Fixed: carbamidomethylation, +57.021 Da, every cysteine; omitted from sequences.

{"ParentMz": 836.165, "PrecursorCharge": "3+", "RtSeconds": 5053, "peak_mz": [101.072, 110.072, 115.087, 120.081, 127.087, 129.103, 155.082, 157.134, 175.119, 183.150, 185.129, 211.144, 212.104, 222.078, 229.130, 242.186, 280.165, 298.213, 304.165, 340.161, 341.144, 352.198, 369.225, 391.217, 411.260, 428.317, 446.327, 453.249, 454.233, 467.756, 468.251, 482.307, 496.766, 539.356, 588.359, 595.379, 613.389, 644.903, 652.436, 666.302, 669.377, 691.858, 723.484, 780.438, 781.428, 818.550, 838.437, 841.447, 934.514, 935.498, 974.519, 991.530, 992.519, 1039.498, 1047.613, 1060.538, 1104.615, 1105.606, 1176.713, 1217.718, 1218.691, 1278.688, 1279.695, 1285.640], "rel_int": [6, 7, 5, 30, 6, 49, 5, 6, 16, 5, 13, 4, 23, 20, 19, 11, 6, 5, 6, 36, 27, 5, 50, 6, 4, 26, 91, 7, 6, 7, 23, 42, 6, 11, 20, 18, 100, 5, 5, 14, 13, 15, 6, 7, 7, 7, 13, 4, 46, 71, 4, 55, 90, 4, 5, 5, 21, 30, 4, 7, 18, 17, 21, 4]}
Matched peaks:
175.12,y_1+ +R
369.23,y_3+ +PP
482.31,y_4+ +L
781.43,y_7+ +PSN[Deamidated]
391.22,y_7++
838.44,y_8+ +G
935.50,y_9+ +P
468.25,y_9++
992.52,y_10+ +G
496.77,y_10++
1105.61,y_11+ +L
1218.69,y_12+ +L
185.13,b_2+ +AL
298.21,b_3+ +L
723.48,b_7+
588.36,b_11++
644.90,b_12++ +L
352.20,y_3-NH3+
974.52,y_10-H2O+
818.55,b_8-H2O+
157.13,a_2+
212.10,GPG internal
340.16,PNQ internal
411.26,PLSI internal
453.25,IPNQ internal
101.07,imm. Q
Proposed sequence: ALLKPLSIPNQLLLGPGPSN[Deamidated]LPPR 0.99
PTMs: deamidation on N20
Chemical formula: C116H196N30O31
Bond coverage: 13 of 23
Source protein: Alanine--glyoxylate aminotransferase (AGXT, P21549)
Residues: 13-36
Species: Homo sapiens
Observed mass: 2505.473 Da

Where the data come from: Sample species: Homo sapiens. Recorded for this sample: material: liver tissue; method: LC-MS/MS, Q Exactive HF. Enzyme: trypsin. Peptides were fragmented with HCD.